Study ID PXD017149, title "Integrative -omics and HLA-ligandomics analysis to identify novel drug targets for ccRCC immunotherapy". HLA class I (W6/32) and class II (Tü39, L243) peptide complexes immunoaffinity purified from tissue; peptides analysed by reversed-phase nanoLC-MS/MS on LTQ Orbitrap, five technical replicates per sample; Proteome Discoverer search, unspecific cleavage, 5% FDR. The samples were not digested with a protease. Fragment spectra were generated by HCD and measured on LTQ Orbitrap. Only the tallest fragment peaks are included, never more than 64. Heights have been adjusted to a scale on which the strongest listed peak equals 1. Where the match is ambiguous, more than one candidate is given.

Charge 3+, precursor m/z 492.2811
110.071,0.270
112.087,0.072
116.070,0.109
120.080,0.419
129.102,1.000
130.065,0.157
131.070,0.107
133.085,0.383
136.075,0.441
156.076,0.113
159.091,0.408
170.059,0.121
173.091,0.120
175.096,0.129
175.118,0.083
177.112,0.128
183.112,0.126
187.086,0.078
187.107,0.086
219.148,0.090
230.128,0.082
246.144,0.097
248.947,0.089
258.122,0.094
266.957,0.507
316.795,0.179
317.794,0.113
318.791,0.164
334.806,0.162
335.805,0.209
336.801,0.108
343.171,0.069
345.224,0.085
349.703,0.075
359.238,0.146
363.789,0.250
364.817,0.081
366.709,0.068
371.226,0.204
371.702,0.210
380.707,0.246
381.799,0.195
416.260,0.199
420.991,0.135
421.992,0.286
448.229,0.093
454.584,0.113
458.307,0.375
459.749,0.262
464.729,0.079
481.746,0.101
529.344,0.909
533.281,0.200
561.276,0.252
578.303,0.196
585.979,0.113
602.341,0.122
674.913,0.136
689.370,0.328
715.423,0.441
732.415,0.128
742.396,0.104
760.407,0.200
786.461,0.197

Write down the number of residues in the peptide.
13 residues in total.

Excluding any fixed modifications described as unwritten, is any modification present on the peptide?
No.

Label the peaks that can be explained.
529.344 → y5
715.423 → y6
120.080 → imm F
159.091 → imm W
458.307 → y4
689.370 → b6
561.276 → b5
380.707 → b7^2
371.702 → b7-18^2
533.281 → a5
760.407 → b7
786.461 → y7
359.238 → y3
732.415 → a7
742.396 → b7-18
349.703 → y6-17^2
112.087 → imm R-17
343.171 → b3

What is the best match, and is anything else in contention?
GERAFKAWAVARL
How sure: confident

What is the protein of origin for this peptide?
Albumin (ALB, P02768), residues 231 to 243.

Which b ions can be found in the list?
b3, b5, b6 and b7.

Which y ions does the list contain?
y3, y4, y5, y6 and y7.